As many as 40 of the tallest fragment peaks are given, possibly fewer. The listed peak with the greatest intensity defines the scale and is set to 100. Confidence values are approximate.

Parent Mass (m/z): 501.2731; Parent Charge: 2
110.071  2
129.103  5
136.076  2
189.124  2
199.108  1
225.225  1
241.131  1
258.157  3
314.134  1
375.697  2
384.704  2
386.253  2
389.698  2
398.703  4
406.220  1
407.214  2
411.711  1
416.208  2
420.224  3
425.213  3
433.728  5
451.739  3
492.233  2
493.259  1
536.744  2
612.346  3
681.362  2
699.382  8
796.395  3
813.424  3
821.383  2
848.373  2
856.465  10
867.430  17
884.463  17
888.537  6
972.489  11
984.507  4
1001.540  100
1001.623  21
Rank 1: TRKPESNAV (almost certain)
Elemental formula: C41H72N14O15
Precursor mass error: +1.5 ppm
Matched intensity: 69%
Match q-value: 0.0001
Protein: Microtubule-associated protein 4 (MAP4, P27816)
Residues: 966-974
Assigned peaks: 189.124 (y2), 241.131 (b2-NH3), 258.157 (b2), 314.134 (int. PES), 386.253 (b3), 398.703 (b7-NH3²⁺), 407.214 (b7²⁺), 433.728 (b8-H2O²⁺), 612.346 (b5), 699.382 (b6), 796.395 (b7-NH3), 813.424 (b7), 856.465 (a8), 867.430 (b8-NH3), 884.463 (b8), 1001.540 (precursor)

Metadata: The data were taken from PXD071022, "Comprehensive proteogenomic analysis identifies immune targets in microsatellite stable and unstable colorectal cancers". The sample material stems from Homo sapiens. Sample details: material: primary tumor tissue (colon); clinical group: colorectal adenocarcinoma; extract: HLA class I peptides (W6/32 immunoprecipitation). Which protease was used? None; the peptides were measured undigested. Spectra from Orbitrap Ascend.